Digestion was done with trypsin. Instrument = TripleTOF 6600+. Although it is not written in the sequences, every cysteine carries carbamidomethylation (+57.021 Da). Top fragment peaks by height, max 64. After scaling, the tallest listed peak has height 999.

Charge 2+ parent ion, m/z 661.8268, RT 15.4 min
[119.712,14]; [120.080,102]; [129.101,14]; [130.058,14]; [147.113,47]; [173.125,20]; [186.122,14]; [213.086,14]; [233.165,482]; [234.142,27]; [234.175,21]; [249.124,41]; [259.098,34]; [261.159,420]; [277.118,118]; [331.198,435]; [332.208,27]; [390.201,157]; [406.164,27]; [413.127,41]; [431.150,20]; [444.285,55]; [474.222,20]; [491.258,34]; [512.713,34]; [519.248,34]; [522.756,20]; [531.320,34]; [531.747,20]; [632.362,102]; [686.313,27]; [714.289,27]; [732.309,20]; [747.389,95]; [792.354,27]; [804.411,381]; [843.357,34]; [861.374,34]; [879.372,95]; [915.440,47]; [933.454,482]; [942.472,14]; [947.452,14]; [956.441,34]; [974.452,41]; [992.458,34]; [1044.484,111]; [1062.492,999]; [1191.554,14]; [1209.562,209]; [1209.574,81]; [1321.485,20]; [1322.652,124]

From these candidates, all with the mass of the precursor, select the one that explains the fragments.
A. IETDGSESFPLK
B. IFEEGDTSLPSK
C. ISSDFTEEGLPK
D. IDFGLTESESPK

IFEEGDTSLPSK, candidate B. Ion matches (b and y): 3 for A, 18 for B, 2 for C and 5 for D.

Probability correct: 99%
Fragment matches:
mz,ion
147.113,y1
234.142,y2
331.198,y3
444.285,y4
531.320,y5
632.362,y6
747.389,y7
804.411,y8
933.454,y9
1062.492,y10
531.747,y10^2
1209.562,y11
261.159,b2
390.201,b3
519.248,b4
792.354,b7
879.372,b8
992.458,b9
129.101,y1-H2O
915.440,y9-H2O
1044.484,y10-H2O
522.756,y10-H2O^2
1191.554,y11-H2O
861.374,b8-H2O
974.452,b9-H2O
233.165,a2
1322.652,prec
249.124,int(FE-CO)
277.118,int(FE)
406.164,int(FEE)
120.080,immonium F